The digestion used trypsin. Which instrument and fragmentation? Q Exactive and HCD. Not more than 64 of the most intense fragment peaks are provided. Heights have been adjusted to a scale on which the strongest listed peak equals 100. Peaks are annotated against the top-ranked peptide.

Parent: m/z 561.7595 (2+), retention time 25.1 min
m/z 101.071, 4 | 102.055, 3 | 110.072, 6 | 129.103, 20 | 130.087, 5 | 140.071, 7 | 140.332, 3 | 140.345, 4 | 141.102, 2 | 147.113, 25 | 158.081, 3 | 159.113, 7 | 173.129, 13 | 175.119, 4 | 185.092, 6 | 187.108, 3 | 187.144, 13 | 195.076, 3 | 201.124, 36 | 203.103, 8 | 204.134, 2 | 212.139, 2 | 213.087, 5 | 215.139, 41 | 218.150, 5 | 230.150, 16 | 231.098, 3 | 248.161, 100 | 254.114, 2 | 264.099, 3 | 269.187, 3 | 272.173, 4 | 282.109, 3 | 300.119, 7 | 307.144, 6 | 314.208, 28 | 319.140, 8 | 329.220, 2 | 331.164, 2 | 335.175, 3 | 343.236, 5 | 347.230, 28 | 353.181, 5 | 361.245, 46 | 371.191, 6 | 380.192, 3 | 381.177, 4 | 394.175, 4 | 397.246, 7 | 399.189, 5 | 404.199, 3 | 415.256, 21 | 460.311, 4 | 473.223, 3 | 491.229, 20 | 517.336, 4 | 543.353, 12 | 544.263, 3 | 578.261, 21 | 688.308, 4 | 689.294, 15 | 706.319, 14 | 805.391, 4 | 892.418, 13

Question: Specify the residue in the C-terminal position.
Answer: Lysine (K).

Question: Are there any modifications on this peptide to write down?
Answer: Yes. To be listed: carbamidomethylation on C9.

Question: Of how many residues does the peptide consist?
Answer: Peptide length = 10 residues.

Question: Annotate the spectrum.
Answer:
ion	m/z
y1	147.113
y5	578.261
y4	491.229
y1-H2O	129.103
y6-NH3	689.294
y6	706.319
y8	892.418
a2	203.103
b3-H2O	300.119
y2	307.144
y1-NH3	130.087
b2-H2O	213.087
b4-H2O	399.189
y6-H2O	688.308
y7	805.391
y3	394.175
immonium Q	101.071
b2	231.098
y4-H2O	473.223
a1	102.055

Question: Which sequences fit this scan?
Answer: ETSVQSPSC(+57.02)K - high, 99%

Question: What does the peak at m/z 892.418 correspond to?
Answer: mz=892.418; ion=y8; description=the last 8 residues (SVQSPSCK), charge 1+

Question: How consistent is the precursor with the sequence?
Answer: Calculated m/z 561.7584 implies an error of +1.9 ppm.

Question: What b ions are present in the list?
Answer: b2.